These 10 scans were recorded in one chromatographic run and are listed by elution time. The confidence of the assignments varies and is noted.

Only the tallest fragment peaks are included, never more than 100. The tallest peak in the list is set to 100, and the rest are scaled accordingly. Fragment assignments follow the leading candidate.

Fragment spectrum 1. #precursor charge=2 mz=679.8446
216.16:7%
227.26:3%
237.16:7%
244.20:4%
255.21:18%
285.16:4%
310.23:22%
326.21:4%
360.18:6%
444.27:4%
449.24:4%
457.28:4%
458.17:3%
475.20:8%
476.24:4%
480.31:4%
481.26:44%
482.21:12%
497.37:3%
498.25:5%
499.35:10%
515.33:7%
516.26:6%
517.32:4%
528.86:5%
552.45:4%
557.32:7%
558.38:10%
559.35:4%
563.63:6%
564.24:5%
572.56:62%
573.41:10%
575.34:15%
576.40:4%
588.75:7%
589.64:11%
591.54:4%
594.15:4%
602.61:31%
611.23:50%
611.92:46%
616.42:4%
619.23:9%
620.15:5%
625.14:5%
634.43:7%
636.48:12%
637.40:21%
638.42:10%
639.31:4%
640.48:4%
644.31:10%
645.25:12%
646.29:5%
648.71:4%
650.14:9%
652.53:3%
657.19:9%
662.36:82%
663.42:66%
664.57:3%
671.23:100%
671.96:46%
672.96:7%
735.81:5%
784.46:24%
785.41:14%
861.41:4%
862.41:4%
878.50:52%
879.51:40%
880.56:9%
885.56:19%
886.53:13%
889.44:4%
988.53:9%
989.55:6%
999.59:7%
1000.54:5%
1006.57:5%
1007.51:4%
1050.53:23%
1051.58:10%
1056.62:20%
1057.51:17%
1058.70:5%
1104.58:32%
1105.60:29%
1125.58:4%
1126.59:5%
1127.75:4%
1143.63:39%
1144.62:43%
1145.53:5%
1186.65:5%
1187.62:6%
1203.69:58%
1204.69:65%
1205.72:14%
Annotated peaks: precursor-H2O²⁺ at 671.23, y10²⁺ at 572.56, b11 at 1203.69, b8 at 878.50, y4 at 481.26, y10 at 1143.63, b10 at 1104.58, b11²⁺ at 602.61, y6 at 784.46, y5 at 637.40, y9 at 1056.62, y7 at 885.56, y2 at 255.21, y9 M+1 at 1057.51, b6 at 575.34, y6 M+1 at 785.41, y7 M+1 at 886.53, y11²⁺ at 636.48, y4 M+1 at 482.21, b6-NH3 at 558.38, y5 M+1 at 638.42, y2-H2O at 237.16, b6-H2O at 557.32, y8 at 999.59, b2 at 216.16, b4 at 360.18, b11-NH3 at 1186.65, y10-NH3 at 1126.59, y9²⁺ at 528.86, y8 M+1 at 1000.54, b8-NH3 at 861.41, y10-H2O at 1125.58, b5-NH3 at 457.28, y10-NH3 M+1 at 1127.75, b3-H2O at 285.16, b6 M+1 at 576.40, b6-NH3 M+1 at 559.35
Best candidate: SKSGNTFRPEVH (0.99)

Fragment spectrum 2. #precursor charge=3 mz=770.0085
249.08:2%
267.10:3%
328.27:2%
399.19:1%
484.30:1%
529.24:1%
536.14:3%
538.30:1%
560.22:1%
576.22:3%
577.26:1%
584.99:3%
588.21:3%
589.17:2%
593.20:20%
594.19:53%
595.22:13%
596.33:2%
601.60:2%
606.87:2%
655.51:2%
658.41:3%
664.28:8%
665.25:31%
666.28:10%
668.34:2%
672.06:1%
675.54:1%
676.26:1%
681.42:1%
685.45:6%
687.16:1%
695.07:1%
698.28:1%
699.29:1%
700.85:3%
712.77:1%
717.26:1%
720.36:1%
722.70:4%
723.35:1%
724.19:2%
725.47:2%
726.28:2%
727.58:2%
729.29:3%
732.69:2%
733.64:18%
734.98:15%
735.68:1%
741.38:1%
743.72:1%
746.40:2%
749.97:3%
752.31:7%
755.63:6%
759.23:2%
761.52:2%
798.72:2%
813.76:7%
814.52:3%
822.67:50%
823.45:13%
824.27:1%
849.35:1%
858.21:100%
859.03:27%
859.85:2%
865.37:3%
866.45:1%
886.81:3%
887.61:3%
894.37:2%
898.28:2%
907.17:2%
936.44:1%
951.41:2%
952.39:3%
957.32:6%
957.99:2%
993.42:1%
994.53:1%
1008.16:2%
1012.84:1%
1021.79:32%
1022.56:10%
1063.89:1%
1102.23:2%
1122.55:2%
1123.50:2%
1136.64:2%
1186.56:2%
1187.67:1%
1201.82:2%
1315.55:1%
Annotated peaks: none made
Best candidate: not identified

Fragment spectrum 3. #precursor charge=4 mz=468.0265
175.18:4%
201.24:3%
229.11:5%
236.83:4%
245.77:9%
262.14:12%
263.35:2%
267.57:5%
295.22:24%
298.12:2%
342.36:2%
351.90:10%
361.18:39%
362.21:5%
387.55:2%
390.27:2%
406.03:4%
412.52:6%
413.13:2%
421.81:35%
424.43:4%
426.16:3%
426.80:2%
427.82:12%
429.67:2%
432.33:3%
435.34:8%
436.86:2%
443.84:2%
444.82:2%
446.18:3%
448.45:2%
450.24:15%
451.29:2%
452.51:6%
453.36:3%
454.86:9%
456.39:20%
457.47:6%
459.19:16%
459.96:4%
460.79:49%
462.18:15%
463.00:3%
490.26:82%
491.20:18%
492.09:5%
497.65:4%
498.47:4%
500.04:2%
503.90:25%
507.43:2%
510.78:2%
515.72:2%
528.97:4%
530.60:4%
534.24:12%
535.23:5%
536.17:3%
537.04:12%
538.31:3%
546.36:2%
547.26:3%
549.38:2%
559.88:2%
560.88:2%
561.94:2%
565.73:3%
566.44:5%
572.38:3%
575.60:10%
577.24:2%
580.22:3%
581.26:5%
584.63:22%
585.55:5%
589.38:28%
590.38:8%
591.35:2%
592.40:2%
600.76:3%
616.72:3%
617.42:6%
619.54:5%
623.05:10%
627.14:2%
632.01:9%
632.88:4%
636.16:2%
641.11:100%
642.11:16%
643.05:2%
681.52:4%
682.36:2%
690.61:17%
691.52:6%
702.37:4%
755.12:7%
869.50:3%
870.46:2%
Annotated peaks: b12²⁺ at 641.11, y4 at 490.26, b13³⁺ at 460.79, y3 at 361.18, y5 at 589.38, b14³⁺ at 503.90, y5²⁺ at 295.22, b11²⁺ at 584.63, y4 M+1 at 491.20, b13²⁺ at 690.61, b12³⁺ at 427.82, b10²⁺ at 534.24, y2 at 262.14, y6²⁺ at 351.90, b11-H2O²⁺ at 575.60, y4²⁺ at 245.77, b12-H2O²⁺ at 632.01, y5 M+1 at 590.38, y3 M+1 at 362.21, y1 at 175.18, y6 at 702.37
Best candidate: TKKVPQVSTPTLVEVSR (0.99)

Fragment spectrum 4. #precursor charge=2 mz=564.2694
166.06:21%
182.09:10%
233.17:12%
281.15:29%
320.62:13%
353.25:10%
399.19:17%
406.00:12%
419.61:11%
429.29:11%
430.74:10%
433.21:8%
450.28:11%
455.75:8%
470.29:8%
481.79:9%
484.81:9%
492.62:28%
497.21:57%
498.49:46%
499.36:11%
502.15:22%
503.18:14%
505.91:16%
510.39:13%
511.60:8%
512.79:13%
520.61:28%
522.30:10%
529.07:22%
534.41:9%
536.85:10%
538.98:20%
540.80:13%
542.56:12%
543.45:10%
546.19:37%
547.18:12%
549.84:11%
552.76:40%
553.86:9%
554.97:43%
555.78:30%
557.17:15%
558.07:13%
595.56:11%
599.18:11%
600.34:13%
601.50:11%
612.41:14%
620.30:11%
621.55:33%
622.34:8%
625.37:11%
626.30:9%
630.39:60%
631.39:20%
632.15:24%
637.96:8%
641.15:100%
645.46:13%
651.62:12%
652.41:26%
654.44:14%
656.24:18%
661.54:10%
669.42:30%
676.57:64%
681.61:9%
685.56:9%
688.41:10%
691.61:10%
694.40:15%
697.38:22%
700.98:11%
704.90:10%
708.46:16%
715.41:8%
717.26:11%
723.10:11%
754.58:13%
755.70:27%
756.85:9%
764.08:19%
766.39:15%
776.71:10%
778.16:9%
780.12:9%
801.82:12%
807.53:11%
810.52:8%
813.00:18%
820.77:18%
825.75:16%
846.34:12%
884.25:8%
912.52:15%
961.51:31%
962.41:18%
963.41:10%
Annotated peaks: b6 at 630.39, y4 at 497.21, precursor-H2O²⁺ at 554.97, b9 at 961.51, y2 at 281.15, y1 at 166.06, b6 M+1 at 631.39, b9 M+1 at 962.41, b6-H2O at 612.41, y5 at 625.37
Best candidate: TISSLQSEDF picked at isotope +1 (0.99)

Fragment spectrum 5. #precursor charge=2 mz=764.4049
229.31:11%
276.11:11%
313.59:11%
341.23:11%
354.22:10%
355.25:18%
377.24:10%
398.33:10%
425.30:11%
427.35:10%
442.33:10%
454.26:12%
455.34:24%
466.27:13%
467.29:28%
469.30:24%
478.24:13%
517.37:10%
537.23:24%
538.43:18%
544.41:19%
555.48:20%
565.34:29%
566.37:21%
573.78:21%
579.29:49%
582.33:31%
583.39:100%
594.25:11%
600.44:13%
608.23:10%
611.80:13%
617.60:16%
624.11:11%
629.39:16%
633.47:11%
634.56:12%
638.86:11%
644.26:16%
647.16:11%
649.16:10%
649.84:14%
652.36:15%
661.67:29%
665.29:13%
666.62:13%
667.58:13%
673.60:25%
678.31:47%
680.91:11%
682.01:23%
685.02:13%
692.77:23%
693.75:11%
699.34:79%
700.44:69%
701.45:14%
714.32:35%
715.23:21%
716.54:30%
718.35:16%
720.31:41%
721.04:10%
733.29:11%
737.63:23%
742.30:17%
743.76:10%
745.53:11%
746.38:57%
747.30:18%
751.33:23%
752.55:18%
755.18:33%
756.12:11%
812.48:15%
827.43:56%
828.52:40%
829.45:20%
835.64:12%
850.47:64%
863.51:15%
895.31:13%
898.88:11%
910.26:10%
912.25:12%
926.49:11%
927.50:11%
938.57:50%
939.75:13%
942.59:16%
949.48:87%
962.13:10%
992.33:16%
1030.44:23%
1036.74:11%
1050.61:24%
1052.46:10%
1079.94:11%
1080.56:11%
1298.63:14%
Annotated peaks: b10 at 949.48, b15²⁺ at 699.34, b9 at 850.47, y6 at 579.29, y7 at 678.31, precursor-H2O²⁺ at 755.18, b6 at 537.23, b11 at 1050.61, b8 at 751.33, b7 at 652.36, b5 at 466.27, y5 at 478.24, b8-H2O at 733.29, y3 at 276.11, y4 at 377.24
Best candidate: AHLSGADVVVTTTSGL (0.99)

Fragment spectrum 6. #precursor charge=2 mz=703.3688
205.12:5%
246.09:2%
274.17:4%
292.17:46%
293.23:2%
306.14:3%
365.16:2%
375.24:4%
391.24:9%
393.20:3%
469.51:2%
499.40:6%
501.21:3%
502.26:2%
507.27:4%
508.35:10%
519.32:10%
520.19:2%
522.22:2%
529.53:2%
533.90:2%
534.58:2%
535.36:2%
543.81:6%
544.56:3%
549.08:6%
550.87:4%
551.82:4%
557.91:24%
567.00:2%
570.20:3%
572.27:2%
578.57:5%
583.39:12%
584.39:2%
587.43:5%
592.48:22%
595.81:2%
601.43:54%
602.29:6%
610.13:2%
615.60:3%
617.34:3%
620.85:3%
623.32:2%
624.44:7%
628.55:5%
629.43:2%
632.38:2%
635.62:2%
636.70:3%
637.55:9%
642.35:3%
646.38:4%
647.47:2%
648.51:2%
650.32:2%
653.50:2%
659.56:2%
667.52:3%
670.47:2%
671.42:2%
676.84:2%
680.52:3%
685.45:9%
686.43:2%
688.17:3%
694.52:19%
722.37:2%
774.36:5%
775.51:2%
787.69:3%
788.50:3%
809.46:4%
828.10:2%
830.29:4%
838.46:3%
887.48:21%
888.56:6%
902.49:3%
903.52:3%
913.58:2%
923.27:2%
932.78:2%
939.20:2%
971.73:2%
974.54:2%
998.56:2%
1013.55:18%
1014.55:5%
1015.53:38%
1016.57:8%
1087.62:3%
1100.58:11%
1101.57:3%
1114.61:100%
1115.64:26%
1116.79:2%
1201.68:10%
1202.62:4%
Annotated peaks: b10 at 1114.61, b11²⁺ at 601.43, y2 at 292.17, b9 at 1015.53, b10 M+1 at 1115.64, b10²⁺ at 557.91, b11-H2O²⁺ at 592.48, b8 at 887.48, precursor-H2O²⁺ at 694.52, y8 at 1013.55, y9 at 1100.58, b11 at 1201.68, b9²⁺ at 508.35, y4 at 519.32, y3 at 391.24, b9 M+1 at 1016.57, b8 M+1 at 888.56, y1 at 205.12, b7 at 774.36, y8 M+1 at 1014.55, b11 M+1 at 1202.62, y2-H2O at 274.17, y8²⁺ at 507.27, b4-H2O at 375.24, b6 at 646.38, y4-H2O at 501.21, b4 at 393.20, y9 M+1 at 1101.57, b3 at 306.14, y5 at 632.38, y4 M+1 at 520.19, b7 M+1 at 775.51, b6 M+1 at 647.47
Best candidate: TGFSPRQIQVSW (0.99)

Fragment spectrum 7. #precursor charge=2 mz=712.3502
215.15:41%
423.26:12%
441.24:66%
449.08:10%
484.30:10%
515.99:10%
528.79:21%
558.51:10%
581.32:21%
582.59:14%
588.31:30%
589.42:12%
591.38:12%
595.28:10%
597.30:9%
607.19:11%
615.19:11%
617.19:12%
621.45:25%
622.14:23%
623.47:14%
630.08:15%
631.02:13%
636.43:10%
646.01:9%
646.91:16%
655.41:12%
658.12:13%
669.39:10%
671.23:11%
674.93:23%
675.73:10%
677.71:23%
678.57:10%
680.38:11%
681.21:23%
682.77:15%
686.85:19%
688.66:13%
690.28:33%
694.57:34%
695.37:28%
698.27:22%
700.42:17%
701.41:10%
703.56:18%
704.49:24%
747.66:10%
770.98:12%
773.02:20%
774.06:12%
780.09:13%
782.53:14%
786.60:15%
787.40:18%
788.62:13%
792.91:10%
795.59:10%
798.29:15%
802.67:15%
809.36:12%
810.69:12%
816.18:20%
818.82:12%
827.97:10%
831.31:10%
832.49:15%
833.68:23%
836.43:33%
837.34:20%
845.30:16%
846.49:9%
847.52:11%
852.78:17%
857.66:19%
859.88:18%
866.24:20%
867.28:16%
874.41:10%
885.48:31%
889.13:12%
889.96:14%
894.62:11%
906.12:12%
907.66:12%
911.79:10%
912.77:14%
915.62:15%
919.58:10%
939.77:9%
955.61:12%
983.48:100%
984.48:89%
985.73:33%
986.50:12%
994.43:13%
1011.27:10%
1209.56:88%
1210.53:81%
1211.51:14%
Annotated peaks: b8 at 983.48, b10 at 1209.56, b10 M+1 at 1210.53, y4 at 441.24, y2 at 215.15, b7 at 836.43, y5 at 588.31, b7 M+1 at 837.34, precursor-H2O²⁺ at 703.56, y8 at 994.43, y4-H2O at 423.26, y5 M+1 at 589.42
Best candidate: GC[+57.0215]LVKDYFPEPV (0.90)

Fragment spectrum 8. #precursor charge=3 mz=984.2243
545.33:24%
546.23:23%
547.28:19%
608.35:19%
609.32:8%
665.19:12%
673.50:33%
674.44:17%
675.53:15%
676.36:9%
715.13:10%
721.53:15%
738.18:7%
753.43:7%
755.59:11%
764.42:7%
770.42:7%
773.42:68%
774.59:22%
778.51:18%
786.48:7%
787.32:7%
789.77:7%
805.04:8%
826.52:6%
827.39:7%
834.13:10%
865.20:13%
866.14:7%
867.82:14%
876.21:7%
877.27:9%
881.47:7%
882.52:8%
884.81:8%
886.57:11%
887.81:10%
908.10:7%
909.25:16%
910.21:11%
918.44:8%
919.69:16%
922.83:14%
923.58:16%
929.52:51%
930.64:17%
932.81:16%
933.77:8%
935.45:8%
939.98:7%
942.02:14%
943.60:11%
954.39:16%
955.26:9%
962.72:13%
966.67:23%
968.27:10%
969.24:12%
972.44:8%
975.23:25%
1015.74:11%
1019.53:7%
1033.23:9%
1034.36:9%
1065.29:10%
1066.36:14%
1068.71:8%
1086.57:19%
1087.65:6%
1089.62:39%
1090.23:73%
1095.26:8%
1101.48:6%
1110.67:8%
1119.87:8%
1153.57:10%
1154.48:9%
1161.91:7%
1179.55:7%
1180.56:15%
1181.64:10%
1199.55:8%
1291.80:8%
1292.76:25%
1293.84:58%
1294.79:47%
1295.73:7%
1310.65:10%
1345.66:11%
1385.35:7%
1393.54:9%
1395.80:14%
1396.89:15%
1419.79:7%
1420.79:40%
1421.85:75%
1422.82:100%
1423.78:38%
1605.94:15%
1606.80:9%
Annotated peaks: y7 at 773.42, y24²⁺ at 1293.84, b26³⁺ at 929.52, b20²⁺ at 1089.62, b12²⁺ at 673.50, y7 M+1 at 774.59, y10 at 1086.57, b14²⁺ at 778.51, y13 M+1 at 1396.89, y15 at 1605.94, y13 at 1395.80, y9 at 1015.74, b12 at 1345.66, y8 at 886.57, b19²⁺ at 1033.23, b26²⁺ at 1393.54, y15 M+1 at 1606.80, y10-H2O at 1068.71, y11 at 1199.55, y10 M+1 at 1087.65
Best candidate: VQHPN[+0.9840]GNKQKNVPLPVIAELPPKVSVF (0.60); else VQHPNGN[+0.9840]KQKNVPLPVIAELPPKVSVF (0.10); else VQHPNGNKQ[+0.9840]KNVPLPVIAELPPKVSVF (0.10); else VQHPNGNKQKN[+0.9840]VPLPVIAELPPKVSVF (0.10)
The doubt is over which residue is modified.

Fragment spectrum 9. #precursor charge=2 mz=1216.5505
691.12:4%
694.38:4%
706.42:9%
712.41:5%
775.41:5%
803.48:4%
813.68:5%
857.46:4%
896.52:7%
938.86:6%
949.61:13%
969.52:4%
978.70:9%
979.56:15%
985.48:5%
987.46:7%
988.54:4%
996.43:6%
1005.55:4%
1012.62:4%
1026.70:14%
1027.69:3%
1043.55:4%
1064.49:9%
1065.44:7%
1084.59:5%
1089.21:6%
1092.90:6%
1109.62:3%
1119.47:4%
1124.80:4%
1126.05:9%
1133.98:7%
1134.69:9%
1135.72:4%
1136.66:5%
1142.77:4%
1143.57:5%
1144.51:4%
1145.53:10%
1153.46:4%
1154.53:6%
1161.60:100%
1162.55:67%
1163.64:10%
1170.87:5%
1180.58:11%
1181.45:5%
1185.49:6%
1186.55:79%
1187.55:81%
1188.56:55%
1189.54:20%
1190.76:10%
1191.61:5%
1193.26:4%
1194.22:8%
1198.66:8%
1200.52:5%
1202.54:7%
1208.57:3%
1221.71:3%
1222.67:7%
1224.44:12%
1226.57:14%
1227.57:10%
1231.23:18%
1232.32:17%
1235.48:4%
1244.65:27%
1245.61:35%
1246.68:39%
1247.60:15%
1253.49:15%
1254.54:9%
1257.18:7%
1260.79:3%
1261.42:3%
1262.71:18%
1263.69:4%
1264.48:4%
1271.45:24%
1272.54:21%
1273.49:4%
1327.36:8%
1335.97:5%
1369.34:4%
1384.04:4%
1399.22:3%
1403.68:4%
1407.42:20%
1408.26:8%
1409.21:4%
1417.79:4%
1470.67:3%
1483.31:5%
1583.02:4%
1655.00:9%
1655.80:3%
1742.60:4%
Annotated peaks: y10 at 1161.60, y10 M+1 at 1162.55, b11 at 1271.45, b11 M+1 at 1272.54, b11-H2O at 1253.49, y8 at 949.61, y9 at 1064.49, y6 at 706.42, y14 at 1655.00, y9 M+1 at 1065.44, b10-H2O at 1154.53, y10-H2O at 1143.57, y7-H2O at 803.48, y12-NH3 at 1403.68, y14 M+1 at 1655.80, y11 at 1260.79
Best candidate: TFQQN[+0.9840]ASSM[+15.9949]C[+57.0215]VPDQDTAIRVF (0.50); else TFQ[+0.9840]QNASSM[+15.9949]C[+57.0215]VPDQDTAIRVF (0.25); else TFQQ[+0.9840]NASSM[+15.9949]C[+57.0215]VPDQDTAIRVF (0.20)
The doubt is over which residue is modified.

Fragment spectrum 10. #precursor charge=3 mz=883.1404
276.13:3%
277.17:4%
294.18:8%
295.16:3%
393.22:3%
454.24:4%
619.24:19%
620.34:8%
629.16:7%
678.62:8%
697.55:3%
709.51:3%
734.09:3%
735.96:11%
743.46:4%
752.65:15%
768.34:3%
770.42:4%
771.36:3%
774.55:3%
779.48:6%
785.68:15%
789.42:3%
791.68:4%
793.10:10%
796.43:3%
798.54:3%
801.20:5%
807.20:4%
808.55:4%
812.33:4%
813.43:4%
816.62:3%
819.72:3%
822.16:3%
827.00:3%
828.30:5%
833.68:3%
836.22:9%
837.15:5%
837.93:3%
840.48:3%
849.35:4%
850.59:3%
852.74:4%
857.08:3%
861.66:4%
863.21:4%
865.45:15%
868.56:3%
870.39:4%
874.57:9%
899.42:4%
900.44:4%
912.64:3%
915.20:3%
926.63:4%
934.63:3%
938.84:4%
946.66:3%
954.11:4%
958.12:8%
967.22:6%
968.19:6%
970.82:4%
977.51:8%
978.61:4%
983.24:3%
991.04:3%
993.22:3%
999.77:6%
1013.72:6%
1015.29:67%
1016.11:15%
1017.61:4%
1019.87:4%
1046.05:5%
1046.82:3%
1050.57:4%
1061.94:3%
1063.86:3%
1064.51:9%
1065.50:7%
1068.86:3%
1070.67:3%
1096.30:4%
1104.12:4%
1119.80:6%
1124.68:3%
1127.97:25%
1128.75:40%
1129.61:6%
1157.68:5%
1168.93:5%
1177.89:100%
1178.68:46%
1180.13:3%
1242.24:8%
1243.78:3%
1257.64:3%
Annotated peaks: b22²⁺ at 1177.89, b19²⁺ at 1015.29, b21²⁺ at 1127.97, y5 at 619.24, b22³⁺ at 785.68, b21³⁺ at 752.65, b14²⁺ at 735.96, y9 at 1064.51, b16²⁺ at 836.22, y2 at 294.18, y5 M+1 at 620.34, b13²⁺ at 678.62, y8 at 977.51, y9 M+1 at 1065.50, b11 at 1157.68, y2-NH3 at 277.17, y8 M+1 at 978.61, y7 at 849.35, y3 at 393.22, y2-H2O at 276.13
Best candidate: TITLTPKVTCVVVDISKDDPEVQF (0.90)

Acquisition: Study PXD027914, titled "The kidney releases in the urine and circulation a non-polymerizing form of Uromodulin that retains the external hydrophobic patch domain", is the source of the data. The sample is from Homo sapiens. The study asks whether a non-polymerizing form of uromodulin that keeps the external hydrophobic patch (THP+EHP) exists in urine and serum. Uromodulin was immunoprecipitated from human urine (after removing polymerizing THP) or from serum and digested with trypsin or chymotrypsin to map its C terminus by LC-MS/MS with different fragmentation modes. Experimental condition: method: Orbitrap Fusion Lumos, chymotrypsin digest, CID. For digestion, chymotrypsin was used. Peptides were fragmented with CID. The fragment scans are low resolution (about ±0.5 m/z).